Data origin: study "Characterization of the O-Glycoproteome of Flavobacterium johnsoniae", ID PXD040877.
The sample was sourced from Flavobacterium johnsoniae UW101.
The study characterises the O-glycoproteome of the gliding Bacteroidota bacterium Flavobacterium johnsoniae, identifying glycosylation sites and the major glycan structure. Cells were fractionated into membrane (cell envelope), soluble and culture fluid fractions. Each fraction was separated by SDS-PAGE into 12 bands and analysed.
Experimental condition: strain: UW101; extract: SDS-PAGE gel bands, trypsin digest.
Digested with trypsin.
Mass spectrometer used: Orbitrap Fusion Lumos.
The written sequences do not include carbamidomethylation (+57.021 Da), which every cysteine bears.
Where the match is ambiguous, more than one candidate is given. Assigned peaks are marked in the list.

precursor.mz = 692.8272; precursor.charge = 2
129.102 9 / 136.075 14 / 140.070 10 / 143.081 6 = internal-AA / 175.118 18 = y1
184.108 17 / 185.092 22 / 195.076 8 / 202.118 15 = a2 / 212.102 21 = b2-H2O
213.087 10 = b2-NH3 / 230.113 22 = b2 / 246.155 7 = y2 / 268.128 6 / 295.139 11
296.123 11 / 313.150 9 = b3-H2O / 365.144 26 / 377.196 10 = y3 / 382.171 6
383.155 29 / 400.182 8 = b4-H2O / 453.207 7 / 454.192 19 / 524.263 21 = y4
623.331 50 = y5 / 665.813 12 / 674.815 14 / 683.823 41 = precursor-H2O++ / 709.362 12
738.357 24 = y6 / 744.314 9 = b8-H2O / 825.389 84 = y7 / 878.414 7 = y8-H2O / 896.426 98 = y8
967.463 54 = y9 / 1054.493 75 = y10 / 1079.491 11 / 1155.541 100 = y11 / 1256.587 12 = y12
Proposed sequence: QTTSAASDVFMAR
Probability: 99%
Other contenders: none
Molecular formula: C57H93N17O21S; Theoretical neutral mass: 1383.6453 Da; Error: -3.9 ppm; Backbone bonds with an ion: 12 of 12; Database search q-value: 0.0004; Species: Flavobacterium johnsoniae; Measured neutral mass: 1383.640 Da; Order not shown by the fragments: none